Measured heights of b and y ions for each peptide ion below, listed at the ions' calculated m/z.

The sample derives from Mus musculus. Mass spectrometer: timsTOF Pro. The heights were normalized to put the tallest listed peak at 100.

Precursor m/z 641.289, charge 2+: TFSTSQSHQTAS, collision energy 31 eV
336.155 37 b3
437.203 24 b4
543.252 34 y5
630.284 7 y6
739.326 38 b7
758.343 44 y7
845.375 18 y8
946.422 50 y9
1004.443 44 b9
1033.454 100 y10

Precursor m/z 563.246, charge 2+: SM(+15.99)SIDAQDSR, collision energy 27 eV
322.107 56 b3
377.178 69 y3
435.191 39 b4
505.237 100 y4
550.218 68 b5
576.274 53 y5
621.255 37 b6
691.301 63 y6
804.385 10 y7
891.417 44 y8

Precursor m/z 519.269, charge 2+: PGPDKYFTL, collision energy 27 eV
367.161 31 b4
380.218 18 y3
495.256 55 b5
543.281 31 y4
658.320 50 b6
671.376 73 y5
786.403 63 y6
805.388 63 b7
883.456 95 y7
906.436 89 b8
940.477 100 y8

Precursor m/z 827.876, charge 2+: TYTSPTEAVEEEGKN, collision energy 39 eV
318.177 23 y3
366.166 100 b3
447.220 20 y4
453.198 65 b4
550.251 57 b5
576.262 9 y5
651.298 46 b6
705.305 32 y6
780.341 23 b7
804.373 42 y7
851.378 57 b8
875.411 78 y8
950.447 48 b9
1004.453 64 y9
1079.489 43 b10